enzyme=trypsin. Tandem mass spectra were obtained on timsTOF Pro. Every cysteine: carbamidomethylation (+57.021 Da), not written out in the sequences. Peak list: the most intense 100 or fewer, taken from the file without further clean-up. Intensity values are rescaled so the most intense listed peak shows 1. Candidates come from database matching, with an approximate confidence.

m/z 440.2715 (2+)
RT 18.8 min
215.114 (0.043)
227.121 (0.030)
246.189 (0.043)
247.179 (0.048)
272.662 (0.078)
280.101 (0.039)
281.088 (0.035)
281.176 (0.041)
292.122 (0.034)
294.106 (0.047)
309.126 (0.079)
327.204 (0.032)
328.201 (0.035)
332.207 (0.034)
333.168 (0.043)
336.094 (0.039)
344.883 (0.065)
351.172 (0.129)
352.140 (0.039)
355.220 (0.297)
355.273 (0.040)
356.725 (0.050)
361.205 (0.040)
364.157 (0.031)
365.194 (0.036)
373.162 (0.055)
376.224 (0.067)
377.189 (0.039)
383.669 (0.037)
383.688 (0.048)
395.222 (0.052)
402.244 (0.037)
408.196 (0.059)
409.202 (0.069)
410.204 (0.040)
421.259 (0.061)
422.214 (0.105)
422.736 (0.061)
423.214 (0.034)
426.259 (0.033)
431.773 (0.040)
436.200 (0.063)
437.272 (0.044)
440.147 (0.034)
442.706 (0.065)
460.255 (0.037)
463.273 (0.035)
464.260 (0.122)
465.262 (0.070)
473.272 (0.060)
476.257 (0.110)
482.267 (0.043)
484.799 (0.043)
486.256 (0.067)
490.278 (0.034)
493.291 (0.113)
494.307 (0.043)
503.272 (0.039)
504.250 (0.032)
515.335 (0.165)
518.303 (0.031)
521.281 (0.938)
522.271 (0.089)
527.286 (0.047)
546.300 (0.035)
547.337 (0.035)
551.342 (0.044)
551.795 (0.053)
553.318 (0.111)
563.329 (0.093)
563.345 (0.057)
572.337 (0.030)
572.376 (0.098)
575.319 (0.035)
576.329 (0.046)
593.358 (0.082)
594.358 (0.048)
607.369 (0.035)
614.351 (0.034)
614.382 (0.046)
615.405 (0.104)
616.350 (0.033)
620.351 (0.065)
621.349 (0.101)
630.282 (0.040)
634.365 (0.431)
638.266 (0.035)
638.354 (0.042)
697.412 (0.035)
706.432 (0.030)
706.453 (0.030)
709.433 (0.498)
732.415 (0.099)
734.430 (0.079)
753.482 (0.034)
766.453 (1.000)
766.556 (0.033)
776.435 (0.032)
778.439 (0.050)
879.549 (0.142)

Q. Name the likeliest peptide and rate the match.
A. IGHNVLVK (99%)

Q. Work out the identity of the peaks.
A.
internal NVL	327.204
y6++	355.220
internal GHNV	408.196
b4+	422.214
b4+ isotope	423.214
internal HNVL	464.260
internal HNVL isotope	465.262
b5-H2O+	503.272
b5-NH3+	504.250
b5+	521.281
y5+	572.376
b6-H2O+	616.350
b6+	634.365
y6+	709.433
y7+	766.453

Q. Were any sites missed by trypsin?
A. No, none.

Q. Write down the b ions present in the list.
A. b4, b5 and b6.

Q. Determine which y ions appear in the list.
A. y5, y6 and y7.